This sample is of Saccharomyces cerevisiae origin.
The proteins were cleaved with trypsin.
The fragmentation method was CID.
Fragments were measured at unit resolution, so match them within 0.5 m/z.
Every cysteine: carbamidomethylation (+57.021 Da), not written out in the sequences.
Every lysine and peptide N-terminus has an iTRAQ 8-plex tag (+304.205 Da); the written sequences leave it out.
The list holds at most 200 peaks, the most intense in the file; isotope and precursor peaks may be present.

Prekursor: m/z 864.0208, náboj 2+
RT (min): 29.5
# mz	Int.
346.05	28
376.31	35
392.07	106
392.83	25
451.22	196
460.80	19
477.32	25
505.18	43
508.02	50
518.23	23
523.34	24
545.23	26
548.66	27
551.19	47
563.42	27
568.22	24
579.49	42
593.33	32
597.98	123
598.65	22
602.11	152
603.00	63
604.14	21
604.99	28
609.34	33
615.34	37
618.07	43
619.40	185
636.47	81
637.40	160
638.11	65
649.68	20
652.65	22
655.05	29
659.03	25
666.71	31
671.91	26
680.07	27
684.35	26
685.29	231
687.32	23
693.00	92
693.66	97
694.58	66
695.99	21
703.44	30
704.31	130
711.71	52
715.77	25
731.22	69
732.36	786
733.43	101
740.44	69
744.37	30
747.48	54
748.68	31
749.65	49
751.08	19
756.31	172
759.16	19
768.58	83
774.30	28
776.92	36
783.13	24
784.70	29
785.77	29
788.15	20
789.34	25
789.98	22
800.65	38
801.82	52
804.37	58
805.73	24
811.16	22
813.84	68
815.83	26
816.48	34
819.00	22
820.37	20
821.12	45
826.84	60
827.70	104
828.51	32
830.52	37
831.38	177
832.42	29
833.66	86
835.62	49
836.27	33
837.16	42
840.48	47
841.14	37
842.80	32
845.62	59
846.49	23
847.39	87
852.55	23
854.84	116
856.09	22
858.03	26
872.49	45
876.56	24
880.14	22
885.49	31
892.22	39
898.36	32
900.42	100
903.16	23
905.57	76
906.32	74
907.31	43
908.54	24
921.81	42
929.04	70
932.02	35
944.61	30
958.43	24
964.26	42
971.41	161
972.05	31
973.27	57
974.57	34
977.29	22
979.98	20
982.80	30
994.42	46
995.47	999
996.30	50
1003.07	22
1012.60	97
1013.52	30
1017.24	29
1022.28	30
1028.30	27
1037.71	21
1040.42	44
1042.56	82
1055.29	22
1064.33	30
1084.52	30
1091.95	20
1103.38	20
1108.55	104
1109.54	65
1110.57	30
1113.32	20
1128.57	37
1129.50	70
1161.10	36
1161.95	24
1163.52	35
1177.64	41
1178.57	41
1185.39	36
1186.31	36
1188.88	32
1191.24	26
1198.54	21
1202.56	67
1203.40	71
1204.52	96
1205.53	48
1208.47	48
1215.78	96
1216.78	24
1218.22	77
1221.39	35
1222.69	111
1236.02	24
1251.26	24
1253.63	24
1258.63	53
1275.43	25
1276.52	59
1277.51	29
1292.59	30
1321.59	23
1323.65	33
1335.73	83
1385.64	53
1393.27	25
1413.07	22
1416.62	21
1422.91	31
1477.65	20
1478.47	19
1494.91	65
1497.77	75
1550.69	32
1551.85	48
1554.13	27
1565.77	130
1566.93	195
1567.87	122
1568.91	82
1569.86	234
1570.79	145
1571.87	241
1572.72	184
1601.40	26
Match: SLNLPAAASFK
Match confidence: 99%
Alternative assignments: none found
Molecular formula: C65[13C]14H131N19[15N]2O21 | Calculated mass: 1726.0239 Da | Precursor mass error: +1.8 ppm | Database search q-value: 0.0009 | Observed mass: 1726.027 Da | Cleavage: one end was not made by the enzyme | Residues the ladder does not order: P5-A6
Fragment matches: y7 995.47; b4 732.36; y3 685.29; y1 451.22; b3 619.40; y4 756.31; b7 971.41; b3-17 602.11; a4 704.31; prec-18^2+ 854.84; y9 1222.69; b1 392.07; y8 1108.55; b4 13C 733.43; b6 900.42; y9-18 1204.52; y10 1335.73; b8 1042.56; b9 1129.50; y8 13C 1109.54; b3-17 13C 603.00; b10 1276.52; b10-18 1258.63; y7 13C 996.30; b2 505.18; b10 13C 1277.51; a2 477.32